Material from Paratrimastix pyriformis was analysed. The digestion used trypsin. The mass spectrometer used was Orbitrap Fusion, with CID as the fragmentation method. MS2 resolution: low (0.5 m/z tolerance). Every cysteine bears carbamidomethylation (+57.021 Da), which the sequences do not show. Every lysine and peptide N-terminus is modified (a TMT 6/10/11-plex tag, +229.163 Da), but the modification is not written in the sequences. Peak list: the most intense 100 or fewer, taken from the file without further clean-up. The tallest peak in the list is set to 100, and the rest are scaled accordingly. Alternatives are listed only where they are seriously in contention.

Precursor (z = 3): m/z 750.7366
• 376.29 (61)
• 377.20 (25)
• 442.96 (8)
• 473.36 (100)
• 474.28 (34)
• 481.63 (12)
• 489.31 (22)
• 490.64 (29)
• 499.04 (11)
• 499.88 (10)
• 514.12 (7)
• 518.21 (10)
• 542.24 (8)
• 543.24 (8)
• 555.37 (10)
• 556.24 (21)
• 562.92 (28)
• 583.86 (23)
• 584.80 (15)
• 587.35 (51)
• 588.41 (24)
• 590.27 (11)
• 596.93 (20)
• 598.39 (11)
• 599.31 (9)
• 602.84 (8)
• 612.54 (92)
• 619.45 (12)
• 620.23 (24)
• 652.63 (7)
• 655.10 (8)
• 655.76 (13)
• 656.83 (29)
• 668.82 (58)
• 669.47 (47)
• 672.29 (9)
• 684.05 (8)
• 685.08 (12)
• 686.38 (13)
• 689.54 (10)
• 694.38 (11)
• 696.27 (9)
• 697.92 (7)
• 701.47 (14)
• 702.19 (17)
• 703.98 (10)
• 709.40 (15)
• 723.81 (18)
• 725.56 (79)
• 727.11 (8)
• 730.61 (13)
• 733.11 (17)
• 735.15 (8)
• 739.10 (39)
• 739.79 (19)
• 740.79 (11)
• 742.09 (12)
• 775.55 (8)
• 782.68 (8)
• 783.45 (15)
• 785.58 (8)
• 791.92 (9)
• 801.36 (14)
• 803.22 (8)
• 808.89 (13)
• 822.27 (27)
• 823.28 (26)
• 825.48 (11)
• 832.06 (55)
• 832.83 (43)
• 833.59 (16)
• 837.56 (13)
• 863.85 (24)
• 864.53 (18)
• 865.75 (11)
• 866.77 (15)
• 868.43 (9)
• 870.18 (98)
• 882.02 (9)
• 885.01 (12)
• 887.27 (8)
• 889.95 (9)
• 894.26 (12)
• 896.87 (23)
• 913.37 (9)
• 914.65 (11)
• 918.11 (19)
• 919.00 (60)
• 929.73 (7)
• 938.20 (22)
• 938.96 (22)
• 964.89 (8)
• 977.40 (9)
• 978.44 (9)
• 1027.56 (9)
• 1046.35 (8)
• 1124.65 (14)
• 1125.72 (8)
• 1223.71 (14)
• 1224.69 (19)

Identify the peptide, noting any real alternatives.
M[+15.9949]CDDPIFVIIDVNPK
Est. probability: 0.99

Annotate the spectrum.
y1 376.29, y2 473.36, y2 isotope 474.28, y7++ 514.12, b7++ 562.92, y3 587.35, y3 isotope 588.41, b8++ 612.54, b9++ 668.82, y4 686.38, b10++ 725.56, y5 801.36, y6 914.65, b14++ 938.20, b6 977.40, y7 1027.56

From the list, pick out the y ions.
y1, y2, y3, y4, y5, y6 and y7.

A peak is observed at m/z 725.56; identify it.
m/z 725.56 is due to b10++, that is, the first 10 residues (MCDDPIFVII), charge 2+.